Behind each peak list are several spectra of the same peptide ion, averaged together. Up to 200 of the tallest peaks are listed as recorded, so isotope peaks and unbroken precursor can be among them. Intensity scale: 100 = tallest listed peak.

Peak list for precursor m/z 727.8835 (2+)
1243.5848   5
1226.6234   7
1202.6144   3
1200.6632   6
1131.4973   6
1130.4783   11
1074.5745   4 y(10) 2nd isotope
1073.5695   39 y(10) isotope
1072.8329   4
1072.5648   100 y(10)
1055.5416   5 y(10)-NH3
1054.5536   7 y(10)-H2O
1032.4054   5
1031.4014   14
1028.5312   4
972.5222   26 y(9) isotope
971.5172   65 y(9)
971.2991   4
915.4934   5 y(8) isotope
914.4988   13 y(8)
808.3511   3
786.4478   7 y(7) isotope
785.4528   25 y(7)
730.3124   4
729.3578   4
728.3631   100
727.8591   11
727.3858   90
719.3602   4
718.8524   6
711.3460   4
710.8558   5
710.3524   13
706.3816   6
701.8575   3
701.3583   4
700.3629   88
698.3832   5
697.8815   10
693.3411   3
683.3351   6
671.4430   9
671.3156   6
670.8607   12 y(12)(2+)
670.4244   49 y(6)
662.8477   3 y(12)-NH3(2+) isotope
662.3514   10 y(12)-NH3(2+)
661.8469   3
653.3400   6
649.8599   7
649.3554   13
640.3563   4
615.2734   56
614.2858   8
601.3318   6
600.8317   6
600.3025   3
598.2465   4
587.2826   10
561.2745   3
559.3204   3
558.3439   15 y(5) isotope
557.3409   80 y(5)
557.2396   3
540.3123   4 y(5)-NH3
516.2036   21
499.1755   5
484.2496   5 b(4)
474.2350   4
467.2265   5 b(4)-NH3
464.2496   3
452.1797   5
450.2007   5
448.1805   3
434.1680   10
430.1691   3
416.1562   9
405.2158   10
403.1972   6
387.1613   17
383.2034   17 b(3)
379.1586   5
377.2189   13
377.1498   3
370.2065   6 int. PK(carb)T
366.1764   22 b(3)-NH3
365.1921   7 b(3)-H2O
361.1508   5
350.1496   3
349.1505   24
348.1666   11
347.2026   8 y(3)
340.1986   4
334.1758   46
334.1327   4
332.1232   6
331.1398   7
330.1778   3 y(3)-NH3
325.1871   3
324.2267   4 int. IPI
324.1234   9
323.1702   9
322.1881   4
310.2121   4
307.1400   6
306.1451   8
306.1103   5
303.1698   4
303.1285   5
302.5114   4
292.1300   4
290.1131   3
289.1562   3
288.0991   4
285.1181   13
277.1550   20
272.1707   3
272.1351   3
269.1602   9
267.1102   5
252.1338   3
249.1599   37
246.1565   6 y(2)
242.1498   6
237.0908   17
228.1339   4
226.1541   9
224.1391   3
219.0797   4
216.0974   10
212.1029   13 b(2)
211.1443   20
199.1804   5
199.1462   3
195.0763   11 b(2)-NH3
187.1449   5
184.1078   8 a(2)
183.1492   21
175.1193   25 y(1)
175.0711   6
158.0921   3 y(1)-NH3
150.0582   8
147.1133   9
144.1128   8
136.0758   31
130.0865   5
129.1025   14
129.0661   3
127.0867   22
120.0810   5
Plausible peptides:
1) NPK(carb)TGEDIPITAR: 95%
Modifications: carbamylation on K3; Chemical formula: C61H103N19O22; Calculated monoisotopic mass: 1453.7525 Da; Intensity explained: 34%; Protein match: Integration host factor subunit alpha (ihfA, P0A6X7); Taxon: Escherichia coli; Order not fixed by the main ion series: P9-I10

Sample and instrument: The sample was taken from Escherichia coli. The method of fragmentation was HCD.